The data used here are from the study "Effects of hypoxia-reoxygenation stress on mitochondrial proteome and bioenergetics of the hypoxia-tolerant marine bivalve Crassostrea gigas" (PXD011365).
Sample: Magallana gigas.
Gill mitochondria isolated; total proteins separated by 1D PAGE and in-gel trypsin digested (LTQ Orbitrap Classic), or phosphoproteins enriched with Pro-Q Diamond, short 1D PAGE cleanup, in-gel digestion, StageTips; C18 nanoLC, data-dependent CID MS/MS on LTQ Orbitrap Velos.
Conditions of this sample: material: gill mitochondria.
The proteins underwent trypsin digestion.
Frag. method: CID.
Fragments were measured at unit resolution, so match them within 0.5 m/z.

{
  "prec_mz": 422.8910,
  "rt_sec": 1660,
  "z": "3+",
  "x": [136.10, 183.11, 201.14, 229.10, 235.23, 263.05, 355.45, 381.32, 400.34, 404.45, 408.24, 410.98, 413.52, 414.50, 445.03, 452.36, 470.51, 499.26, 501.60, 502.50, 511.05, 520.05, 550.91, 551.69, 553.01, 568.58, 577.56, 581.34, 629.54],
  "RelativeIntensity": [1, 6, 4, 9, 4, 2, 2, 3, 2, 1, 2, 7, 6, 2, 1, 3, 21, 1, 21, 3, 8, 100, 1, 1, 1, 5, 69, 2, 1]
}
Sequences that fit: {"LDVTEKEAYAK": "99%"}
Modified residues: none | Elemental formula: C56H91N13O20 | Intensity explained: 76% | Observed mass: 1265.651 Da | Stretches of unproven order: T4-E5, K6-E7, Y9-K11
Peak annotations: b2+ at 229.10, y6++ at 355.45, y3+ at 381.32, y4+ at 452.36, y8++ at 470.51, y9-H2O++ at 511.05, y9++ at 520.05, y10-H2O++ at 568.58, y10++ at 577.56